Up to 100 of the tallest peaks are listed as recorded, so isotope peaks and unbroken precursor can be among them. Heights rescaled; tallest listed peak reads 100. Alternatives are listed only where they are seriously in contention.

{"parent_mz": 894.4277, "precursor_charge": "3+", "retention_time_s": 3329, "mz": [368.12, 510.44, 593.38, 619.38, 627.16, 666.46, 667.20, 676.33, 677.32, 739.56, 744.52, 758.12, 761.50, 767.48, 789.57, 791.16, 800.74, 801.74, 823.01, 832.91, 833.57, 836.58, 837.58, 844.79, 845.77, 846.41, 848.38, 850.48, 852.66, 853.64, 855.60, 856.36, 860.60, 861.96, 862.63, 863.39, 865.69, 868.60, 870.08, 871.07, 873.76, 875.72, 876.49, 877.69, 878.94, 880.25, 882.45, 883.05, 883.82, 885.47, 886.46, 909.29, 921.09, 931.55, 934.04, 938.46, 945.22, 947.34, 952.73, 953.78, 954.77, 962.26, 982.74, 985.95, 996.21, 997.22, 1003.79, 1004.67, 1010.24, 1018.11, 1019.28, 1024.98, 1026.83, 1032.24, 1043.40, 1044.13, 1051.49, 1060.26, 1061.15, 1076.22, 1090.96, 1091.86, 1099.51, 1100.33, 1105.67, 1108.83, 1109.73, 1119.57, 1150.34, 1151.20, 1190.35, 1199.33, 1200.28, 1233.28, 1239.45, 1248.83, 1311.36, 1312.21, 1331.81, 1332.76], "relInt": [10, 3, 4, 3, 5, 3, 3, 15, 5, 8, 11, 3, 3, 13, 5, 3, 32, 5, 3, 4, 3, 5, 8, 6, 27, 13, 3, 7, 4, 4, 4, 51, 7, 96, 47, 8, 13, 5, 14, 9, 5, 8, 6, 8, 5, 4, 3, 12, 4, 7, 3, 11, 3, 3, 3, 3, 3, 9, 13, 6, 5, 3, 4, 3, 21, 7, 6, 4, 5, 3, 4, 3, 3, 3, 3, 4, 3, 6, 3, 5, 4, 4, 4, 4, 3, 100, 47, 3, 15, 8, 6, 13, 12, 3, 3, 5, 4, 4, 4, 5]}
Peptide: ANVT(+79.97)PQSSSELRPTTTAALGSGQEAK
Confidence: probable, 95%
Chemical formula: C107H182N33O45P
Mass error: -3.4 ppm
Intensity explained: 35%
Bond coverage: 6 of 25
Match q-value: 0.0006
Species: Mus musculus
Measured neutral mass: 2680.261 Da
Identified fragments: 744.52 is y15++, 909.29 is y18++, 996.21 is y20++, 1108.83 is y22++, 1199.33 is y23++, 947.34 is b18++, 1150.34 is y23-H3PO4++, 627.16 is b12-H3PO4++, 1026.83 is b21-H3PO4++, 837.58 is a8, 767.48 is b8-H3PO4 or y23-H3PO4+++, 865.69 is b8 or y17++, 952.73 is b9 or y19++, 861.96 is precursor-H3PO4+++

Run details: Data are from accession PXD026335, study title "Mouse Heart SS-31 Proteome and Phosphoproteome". Species: Mus musculus. Sample details: material: heart; extract: phosphopeptide enrichment (Fe-IMAC); method: LTQ Orbitrap Velos, CID ion trap MS/MS. Proteolysis was carried out with trypsin. Fragmentation mode: CID. Fragment tolerance: 0.5 m/z.